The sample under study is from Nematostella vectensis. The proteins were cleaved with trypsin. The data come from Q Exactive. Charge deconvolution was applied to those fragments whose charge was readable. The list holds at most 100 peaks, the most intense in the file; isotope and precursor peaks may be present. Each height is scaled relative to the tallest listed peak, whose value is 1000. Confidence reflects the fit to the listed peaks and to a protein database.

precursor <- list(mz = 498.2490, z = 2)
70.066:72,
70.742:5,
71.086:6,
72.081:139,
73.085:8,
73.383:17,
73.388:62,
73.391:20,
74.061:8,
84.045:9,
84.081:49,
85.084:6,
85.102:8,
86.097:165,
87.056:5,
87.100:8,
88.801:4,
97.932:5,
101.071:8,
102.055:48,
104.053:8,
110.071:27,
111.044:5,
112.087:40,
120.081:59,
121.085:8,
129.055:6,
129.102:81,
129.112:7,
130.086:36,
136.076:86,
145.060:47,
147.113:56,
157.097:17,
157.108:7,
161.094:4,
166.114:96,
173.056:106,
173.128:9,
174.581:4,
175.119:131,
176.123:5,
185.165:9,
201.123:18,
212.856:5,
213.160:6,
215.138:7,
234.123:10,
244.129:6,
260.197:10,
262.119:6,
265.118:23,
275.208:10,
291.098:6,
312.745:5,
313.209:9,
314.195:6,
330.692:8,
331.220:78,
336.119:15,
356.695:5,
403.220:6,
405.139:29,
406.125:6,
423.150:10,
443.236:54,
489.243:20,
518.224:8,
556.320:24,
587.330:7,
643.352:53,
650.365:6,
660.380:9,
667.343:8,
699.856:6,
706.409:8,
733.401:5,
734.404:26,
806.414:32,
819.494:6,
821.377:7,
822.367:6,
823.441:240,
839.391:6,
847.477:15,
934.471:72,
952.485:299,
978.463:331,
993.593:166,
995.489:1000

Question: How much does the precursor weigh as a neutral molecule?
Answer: 994.483 Da, which is the difference m/z − 1.00728 multiplied by 2.

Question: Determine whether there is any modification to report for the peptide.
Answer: Yes. To report: carbamylation on the N-terminus.

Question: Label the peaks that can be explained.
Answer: 84.045 is Imm-E-H2O, 86.097 is Imm-L/I, 87.100 is Imm-L/I 13C, 102.055 is Imm-E, 112.087 is Imm-R-NH3, 129.112 is Imm-R, 136.076 is Imm-Y, 145.060 is a1+, 157.108 is y1-H2O+, 173.056 is b1+, 175.119 is y1+, 176.123 is y1+ 13C, 313.209 is y2-H2O+, 314.195 is y2-NH3+, 330.692 is y5++, 331.220 is y2+, 336.119 is b2+, 403.220 is y6-H2O++, 405.139 is b3-H2O+, 423.150 is b3+, 443.236 is y3-NH3+, 489.243 is p-H2O++, 518.224 is b4-H2O+, 556.320 is y4-NH3+, 643.352 is y5-NH3+, 660.380 is y5+, 806.414 is y6-NH3+, 821.377 is b6+, 823.441 is y6+, 995.489 is p+

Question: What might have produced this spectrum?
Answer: (carb)-EYSIERR
Chance of being right: 0.90